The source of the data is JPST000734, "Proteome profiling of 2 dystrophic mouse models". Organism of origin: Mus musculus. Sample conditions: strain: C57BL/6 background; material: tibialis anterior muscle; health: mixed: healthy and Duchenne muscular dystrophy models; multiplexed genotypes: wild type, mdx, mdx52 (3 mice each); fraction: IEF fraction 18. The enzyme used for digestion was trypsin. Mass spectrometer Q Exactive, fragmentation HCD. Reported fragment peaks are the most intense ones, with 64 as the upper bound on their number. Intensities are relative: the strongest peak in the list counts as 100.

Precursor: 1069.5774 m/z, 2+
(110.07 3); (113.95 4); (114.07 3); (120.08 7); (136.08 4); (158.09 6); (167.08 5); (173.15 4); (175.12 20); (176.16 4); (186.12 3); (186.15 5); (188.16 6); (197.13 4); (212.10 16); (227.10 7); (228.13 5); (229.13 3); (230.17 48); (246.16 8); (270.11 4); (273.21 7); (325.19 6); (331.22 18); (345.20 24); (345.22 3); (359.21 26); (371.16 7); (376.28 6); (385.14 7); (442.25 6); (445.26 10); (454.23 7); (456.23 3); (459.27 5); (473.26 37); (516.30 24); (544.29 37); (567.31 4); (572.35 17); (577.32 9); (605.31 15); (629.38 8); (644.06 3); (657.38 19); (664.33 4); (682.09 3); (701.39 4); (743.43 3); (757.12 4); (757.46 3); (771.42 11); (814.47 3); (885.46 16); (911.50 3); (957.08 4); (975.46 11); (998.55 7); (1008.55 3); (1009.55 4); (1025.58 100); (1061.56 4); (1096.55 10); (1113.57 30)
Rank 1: [+229.1629]-ENALNNLDPNIELNVAR [99%]
Molecular formula: C88[13C]4H153N26[15N]O31
Calculated mass: 2137.1330 Da
Share of listed intensity explained: 75%
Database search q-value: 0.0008
Identified fragments:
(110.07 3) = unknown; (113.95 4) = unknown; (114.07 3) = unknown; (120.08 7) = unknown; (136.08 4) = unknown; (158.09 6) = y1-NH3; (167.08 5) = unknown; (173.15 4) = unknown; (175.12 20) = y1; (176.16 4) = unknown; (186.12 3) = unknown; (186.15 5) = unknown; (188.16 6) = unknown; (197.13 4) = unknown; (212.10 16) = internal-PN; (227.10 7) = unknown; (228.13 5) = internal-LN; (229.13 3) = y2-NH3; (230.17 48) = cleaved tag; (246.16 8) = y2; (270.11 4) = unknown; (273.21 7) = unknown; (325.19 6) = internal-PNI; (331.22 18) = a1; (345.20 24) = unknown; (345.22 3) = y3; (359.21 26) = b1; (371.16 7) = unknown; (376.28 6) = unknown; (385.14 7) = unknown; (442.25 6) = unknown; (445.26 10) = a2; (454.23 7) = internal-PNIE; (456.23 3) = b2-NH3; (459.27 5) = y4; (473.26 37) = b2; (516.30 24) = a3; (544.29 37) = b3; (567.31 4) = internal-PNIEL; (572.35 17) = y5; (577.32 9) = unknown; (605.31 15) = unknown; (629.38 8) = a4; (644.06 3) = unknown; (657.38 19) = b4; (664.33 4) = unknown; (682.09 3) = unknown; (701.39 4) = y6; (743.43 3) = a5; (757.12 4) = unknown; (757.46 3) = unknown; (771.42 11) = b5; (814.47 3) = y7; (885.46 16) = b6; (911.50 3) = y8-NH3; (957.08 4) = unknown; (975.46 11) = unknown; (998.55 7) = b7; (1008.55 3) = y9-NH3; (1009.55 4) = y9-NH3 iso1; (1025.58 100) = y9; (1061.56 4) = unknown; (1096.55 10) = b8-NH3; (1113.57 30) = b8